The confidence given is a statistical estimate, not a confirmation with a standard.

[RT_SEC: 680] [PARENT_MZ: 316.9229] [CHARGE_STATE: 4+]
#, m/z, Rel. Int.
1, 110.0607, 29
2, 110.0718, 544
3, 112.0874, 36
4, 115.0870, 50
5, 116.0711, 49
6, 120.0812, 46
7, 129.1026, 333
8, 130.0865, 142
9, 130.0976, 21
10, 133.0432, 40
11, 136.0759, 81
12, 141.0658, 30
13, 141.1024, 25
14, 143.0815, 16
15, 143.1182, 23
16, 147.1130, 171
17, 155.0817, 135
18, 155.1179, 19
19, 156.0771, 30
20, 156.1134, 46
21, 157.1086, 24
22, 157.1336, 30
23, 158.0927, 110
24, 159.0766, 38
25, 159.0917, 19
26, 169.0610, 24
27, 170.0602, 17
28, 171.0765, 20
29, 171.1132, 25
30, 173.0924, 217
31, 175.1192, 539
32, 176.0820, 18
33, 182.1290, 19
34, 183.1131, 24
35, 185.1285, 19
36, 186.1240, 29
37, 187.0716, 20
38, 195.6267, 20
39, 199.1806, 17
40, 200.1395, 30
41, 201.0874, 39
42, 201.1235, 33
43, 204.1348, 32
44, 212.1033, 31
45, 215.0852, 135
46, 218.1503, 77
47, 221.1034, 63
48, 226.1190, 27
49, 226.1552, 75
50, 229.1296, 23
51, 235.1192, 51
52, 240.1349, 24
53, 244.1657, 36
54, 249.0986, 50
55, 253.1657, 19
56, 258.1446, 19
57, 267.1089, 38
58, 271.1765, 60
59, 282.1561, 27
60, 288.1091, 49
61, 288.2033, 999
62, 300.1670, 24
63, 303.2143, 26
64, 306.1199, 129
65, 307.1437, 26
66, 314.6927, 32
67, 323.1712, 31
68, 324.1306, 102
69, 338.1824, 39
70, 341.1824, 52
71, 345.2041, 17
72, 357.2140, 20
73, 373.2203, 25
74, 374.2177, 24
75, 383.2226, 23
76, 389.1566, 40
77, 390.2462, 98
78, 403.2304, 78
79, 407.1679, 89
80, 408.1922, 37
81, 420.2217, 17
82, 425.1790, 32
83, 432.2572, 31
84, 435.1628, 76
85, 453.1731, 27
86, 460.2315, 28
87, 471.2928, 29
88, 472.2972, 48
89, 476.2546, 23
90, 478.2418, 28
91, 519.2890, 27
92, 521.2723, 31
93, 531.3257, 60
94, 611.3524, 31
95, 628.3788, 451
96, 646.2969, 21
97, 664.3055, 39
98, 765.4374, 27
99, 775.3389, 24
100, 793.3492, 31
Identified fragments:
175.1192 y1
288.2033 y2
403.2304 y3
531.3257 y4
628.3788 y5
314.6927 y5(2+)
765.4374 y6
383.2226 y6(2+)
476.2546 y8(2+)
185.1285 b2
157.1086 y1-H2O
158.0927 y1-NH3
271.1765 y2-NH3
611.3524 y5-NH3
374.2177 y6-H2O(2+)
157.1336 a2
159.0766 int EG-CO
169.0610 int EG-H2O
173.0924 int AE-CO
187.0716 int EG
201.0874 int AE
226.1552 int PK
235.1192 int HP
249.0986 int EH-H2O
267.1089 int EH
306.1199 int GEH-H2O
324.1306 int GEH
341.1824 int PKD
357.2140 int KDI
453.1731 int EGEH
478.2418 int HPKD
110.0718 imm(H)
112.0874 imm(R-NH3)
What it could be:
#1 IAEGEHPKDIR, confident
Molecular formula: C54H89N17O18 | Calculated monoisotopic mass: 1263.6571 Da | Share of listed intensity explained: 57% | Protein match: Dolichyl-diphosphooligosaccharide--protein glycosyltransferase subunit STT3B (Stt3b, Q3TDQ1) | Residues: 678-688 | Organism: Mus musculus

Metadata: The origin of the sample is Mus musculus. Sample conditions: strain: C57BL/6J; material: isolated lung alveolar type 2 cells; genotype: wild type (WT/CreERT). Enzymatic digestion was performed using trypsin. MS2 spectra: HCD, acquired on Q Exactive HF.